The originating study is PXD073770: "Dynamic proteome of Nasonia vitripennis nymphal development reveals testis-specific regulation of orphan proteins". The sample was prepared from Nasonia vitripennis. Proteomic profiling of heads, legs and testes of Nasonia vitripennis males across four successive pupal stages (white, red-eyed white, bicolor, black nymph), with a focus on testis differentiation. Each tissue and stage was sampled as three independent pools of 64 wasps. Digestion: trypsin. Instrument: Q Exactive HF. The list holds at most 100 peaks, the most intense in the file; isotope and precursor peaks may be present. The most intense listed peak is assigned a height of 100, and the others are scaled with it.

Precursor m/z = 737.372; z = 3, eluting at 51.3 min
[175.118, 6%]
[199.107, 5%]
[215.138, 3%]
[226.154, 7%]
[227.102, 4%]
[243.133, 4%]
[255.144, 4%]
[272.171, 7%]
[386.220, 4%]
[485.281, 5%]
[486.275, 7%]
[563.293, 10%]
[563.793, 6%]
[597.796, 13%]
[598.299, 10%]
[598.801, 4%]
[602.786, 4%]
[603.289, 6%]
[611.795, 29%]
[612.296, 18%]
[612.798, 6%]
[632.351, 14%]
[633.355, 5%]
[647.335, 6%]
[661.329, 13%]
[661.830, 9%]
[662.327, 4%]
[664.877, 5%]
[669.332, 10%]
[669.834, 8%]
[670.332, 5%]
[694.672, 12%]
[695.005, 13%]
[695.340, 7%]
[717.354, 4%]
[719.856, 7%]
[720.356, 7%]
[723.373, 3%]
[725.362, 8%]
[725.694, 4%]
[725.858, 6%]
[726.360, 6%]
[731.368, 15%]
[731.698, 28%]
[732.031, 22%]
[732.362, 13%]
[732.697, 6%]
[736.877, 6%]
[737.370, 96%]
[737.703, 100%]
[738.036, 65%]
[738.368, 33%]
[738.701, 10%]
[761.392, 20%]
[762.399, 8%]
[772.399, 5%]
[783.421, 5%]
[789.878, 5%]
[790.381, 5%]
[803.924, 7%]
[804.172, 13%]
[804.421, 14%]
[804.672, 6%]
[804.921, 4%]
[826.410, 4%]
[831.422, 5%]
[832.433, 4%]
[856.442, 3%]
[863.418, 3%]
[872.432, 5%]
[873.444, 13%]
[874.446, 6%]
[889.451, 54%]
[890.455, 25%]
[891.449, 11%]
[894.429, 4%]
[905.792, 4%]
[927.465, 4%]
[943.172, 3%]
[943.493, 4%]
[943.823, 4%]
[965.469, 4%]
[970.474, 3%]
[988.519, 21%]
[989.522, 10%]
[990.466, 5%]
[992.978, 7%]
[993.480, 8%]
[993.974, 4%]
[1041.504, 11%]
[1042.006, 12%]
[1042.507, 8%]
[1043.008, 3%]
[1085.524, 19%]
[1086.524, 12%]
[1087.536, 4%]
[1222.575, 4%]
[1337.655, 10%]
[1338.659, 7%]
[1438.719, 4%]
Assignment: KPGFENVTPDHVQEFVNPR
Estimated confidence: almost certain, 99%
Could also be: none in contention
Calculated mass: 2209.0916 Da
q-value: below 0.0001
Order not shown by the fragments: G3-E5, N6-V7, P9-D10, V16-N17
Ion assignments: 175.118: y1 | 272.171: y2 | 485.281: y4 | 632.351: y5 | 761.392: y6 | 889.451: y7 | 988.519: y8 | 563.293: y9^2 | 1337.655: y11 | 669.332: y11^2 | 719.856: y12^2 | 826.410: y14^2 | 992.978: y17^2 | 1041.504: y18^2 | 694.672: y18^3 | 226.154: b2 | 772.399: b7 | 873.444: b8 | 1085.524: b10 | 1222.575: b11 | 611.795: b11^2 | 661.329: b12^2 | 725.362: b13^2 | 789.878: b14^2 | 863.418: b15^2 | 255.144: y2-NH3 | 872.432: y7-NH3 | 602.786: b11-H2O^2 | 731.368: p-H2O^3 | 731.698: p-NH3^3 | 737.370: p^3 | 199.107: int. TP | 563.793: y9^2 isotope | 612.296: b11^2 isotope | 612.798: b11^2 2nd isotope | 633.355: y5 isotope | 661.830: b12^2 isotope | 662.327: b12^2 2nd isotope | 669.834: y11^2 isotope | 670.332: y11^2 2nd isotope | 695.005: y18^3 isotope | 695.340: y18^3 2nd isotope | 720.356: y12^2 isotope | 725.858: b13^2 isotope | 726.360: b13^2 2nd isotope | 732.031: p-NH3^3 isotope | 732.362: p-NH3^3 2nd isotope | 732.697: p-NH3^3 3rd isotope | 737.703: p^3 isotope | 738.036: p^3 2nd isotope | 738.368: p^3 3rd isotope | 762.399: y6 isotope | 790.381: b14^2 isotope | 874.446: b8 isotope | 890.455: y7 isotope | 989.522: y8 isotope | 993.480: y17^2 isotope | 993.974: y17^2 2nd isotope | 1042.006: y18^2 isotope | 1042.507: y18^2 2nd isotope | 1043.008: y18^2 3rd isotope | 1086.524: b10 isotope | 1087.536: b10 2nd isotope | 1338.659: y11 isotope